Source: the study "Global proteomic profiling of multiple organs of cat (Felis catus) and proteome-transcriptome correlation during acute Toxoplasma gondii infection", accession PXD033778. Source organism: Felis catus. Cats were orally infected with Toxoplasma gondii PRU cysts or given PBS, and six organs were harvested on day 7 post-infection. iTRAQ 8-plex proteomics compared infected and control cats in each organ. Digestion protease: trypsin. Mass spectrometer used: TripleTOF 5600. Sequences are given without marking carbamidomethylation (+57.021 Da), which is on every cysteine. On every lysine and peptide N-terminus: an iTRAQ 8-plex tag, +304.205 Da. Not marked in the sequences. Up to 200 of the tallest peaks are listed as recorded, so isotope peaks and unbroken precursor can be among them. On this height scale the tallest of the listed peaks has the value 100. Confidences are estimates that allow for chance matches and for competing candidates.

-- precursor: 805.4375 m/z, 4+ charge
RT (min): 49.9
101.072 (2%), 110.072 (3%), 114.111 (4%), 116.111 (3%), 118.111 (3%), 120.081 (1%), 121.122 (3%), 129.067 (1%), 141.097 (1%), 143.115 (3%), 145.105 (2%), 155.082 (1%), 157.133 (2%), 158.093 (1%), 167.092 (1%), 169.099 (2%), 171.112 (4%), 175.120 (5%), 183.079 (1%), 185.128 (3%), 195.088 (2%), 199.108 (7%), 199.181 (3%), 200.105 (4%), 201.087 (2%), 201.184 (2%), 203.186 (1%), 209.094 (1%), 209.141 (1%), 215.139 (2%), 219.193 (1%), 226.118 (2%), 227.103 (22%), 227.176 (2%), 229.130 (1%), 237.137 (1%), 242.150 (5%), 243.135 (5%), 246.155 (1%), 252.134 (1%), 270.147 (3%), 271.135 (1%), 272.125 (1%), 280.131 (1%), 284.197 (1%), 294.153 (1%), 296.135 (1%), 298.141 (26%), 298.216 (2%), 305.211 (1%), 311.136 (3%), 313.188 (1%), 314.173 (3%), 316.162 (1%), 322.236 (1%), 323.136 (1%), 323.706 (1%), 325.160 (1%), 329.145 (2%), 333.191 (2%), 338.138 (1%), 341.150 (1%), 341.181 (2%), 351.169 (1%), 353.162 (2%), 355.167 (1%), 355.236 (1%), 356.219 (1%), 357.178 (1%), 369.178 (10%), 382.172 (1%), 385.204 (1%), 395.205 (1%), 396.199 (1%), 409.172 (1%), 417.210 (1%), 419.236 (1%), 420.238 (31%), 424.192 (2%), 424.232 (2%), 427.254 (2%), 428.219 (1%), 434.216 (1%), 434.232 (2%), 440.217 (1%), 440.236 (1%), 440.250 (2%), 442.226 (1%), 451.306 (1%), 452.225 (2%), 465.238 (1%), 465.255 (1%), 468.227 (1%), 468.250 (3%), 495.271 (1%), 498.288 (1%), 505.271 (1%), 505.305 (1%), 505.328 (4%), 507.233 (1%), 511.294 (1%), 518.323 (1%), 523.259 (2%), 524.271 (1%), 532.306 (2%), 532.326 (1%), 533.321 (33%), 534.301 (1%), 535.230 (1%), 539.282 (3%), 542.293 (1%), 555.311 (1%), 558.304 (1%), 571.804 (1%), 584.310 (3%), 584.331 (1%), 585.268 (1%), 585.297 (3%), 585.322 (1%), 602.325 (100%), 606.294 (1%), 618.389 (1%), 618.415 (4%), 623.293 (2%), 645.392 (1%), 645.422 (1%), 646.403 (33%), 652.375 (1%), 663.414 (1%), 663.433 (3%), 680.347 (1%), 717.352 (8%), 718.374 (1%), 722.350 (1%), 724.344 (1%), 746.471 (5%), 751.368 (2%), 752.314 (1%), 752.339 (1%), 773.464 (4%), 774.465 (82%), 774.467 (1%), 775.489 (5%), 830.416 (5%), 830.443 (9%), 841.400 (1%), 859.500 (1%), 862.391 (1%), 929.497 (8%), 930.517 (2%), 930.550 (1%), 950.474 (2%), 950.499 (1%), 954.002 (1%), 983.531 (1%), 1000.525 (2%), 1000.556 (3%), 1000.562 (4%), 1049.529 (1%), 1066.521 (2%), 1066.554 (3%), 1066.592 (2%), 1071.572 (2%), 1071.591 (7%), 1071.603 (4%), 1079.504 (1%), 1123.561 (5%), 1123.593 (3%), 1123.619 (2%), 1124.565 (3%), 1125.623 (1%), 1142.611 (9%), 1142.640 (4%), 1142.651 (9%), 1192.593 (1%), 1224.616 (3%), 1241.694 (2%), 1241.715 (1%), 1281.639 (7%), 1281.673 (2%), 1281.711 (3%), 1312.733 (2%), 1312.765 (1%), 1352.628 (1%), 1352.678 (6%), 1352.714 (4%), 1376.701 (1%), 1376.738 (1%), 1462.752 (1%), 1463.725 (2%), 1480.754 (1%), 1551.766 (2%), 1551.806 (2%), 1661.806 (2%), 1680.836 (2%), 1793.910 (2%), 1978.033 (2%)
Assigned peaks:
ion	m/z
y1+ +R	175.120
y2+ +A	246.155
y3+ +S	333.191
y4+ +T	434.232
y5+ +A	505.271
y6+ +P	602.325
y7+ +D	717.352
y8+ +I	830.443
y9+ +V	929.497
y9++	465.255
y10+ +H	1066.554
y11+ +G	1123.593
y12+ +T	1224.616
y13+ +G	1281.639
y14+ +A	1352.678
y15+ +Q	1480.754
y16+ +A	1551.806
y17+ +E	1680.836
y18+ +L	1793.910
y19++ +L	954.002
y20+ +A	1978.033
b1+ +D	420.238
b2+ +L	533.321
b3+ +L	646.403
b4+ +Q	774.465
b6+ +PE	1000.562
b7+ +A	1071.603
b8+ +A	1142.640
b9+ +V	1241.694
b10+ +A	1312.733
y1-NH3+	158.093
y2-NH3+	229.130
y3-NH3+	316.162
y4-NH3+	417.210
y6-H2O+	584.310
y6-NH3+	585.297
y10-NH3+	1049.529
y15-H2O+	1462.752
y15-NH3+	1463.725
b6-NH3+	983.531
b8-NH3+	1125.623
a2+	505.328
a3+	618.415
a4+	746.471
AL-CO internal	157.133
GH-CO internal	167.092
PA internal	169.099
AV internal	171.112
AL internal	185.128
GH internal	195.088
PE-CO internal	199.108
LL-CO internal	199.181
AQ internal	200.105
EA internal	201.087
PE-H2O internal	209.094
HV-CO internal	209.141
LE-CO internal	215.139
QP internal	226.118
PE internal	227.103
LL internal	227.176
HV internal	237.137
LQ internal	242.150
LE internal	243.135
PAT-H2O internal	252.134
PAT internal	270.147
EAA internal	272.125
PEA-H2O internal	280.131
VAL internal	284.197
GHV internal	294.153
TGH internal	296.135
PEA internal	298.141
EAQ-H2O internal	311.136
AAVA internal	313.188
LEA internal	314.173
EAQ internal	329.145
LLQ internal	355.236
LLE internal	356.219
PATS internal	357.178
PEAA internal	369.178
TGHV internal	395.205
ALLE internal	427.254
LEAQ internal	442.226
PEAAVA internal	539.282
imm(Q)	101.072
imm(H)	110.072
tag ion	305.211
tag reporter	114.111
tag reporter	116.111
tag reporter	118.111
tag reporter	121.122
Proposed sequence: DLLQPEAAVALLEAQAGTGHVIDPATSAR
Conf.: secure, 99%
Modified residues: only the fixed ones | Theoretical neutral mass: 3217.7250 Da | Precursor mass error: -1.3 ppm | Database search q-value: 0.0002 | Organism: Felis catus | Order not shown by the fragments: P5-E6